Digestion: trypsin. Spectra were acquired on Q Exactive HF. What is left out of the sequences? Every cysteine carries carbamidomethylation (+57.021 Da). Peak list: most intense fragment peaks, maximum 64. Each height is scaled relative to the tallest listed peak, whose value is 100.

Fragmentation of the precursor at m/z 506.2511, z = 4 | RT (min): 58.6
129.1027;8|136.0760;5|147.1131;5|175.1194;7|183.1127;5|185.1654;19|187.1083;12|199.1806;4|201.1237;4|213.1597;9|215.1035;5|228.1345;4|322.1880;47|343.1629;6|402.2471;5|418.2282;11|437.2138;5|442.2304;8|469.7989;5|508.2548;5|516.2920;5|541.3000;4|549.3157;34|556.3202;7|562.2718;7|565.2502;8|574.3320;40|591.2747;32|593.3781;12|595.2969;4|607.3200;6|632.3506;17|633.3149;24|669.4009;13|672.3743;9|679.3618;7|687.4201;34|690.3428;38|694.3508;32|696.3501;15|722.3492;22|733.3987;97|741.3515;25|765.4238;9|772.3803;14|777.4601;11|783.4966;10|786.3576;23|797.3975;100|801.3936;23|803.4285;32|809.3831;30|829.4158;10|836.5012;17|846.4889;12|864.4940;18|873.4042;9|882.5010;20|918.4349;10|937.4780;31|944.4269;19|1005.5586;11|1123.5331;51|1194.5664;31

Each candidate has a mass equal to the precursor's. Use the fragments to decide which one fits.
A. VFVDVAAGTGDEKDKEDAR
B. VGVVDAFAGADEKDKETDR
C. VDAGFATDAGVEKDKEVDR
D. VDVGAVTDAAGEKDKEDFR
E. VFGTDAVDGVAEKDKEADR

Result: D, VDVGAVTDAAGEKDKEDFR. Number of matched b and y ions: 1 for A, 3 for B, 3 for C, 14 for D and 4 for E.

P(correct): 0.99
Matched peaks: 175.1194 y1 | 187.1083 a2 | 215.1035 b2 | 228.1345 VGA internal | 322.1880 y2 | 343.1629 DVGA internal | 437.2138 y3 | 442.2304 b5 | 541.3000 b6 | 562.2718 y9^2 | 633.3149 y11^2 | 694.3508 y5 | 741.3515 y13^2 | 809.3831 y6 | 937.4780 y7 | 1123.5331 y9 | 1194.5664 y10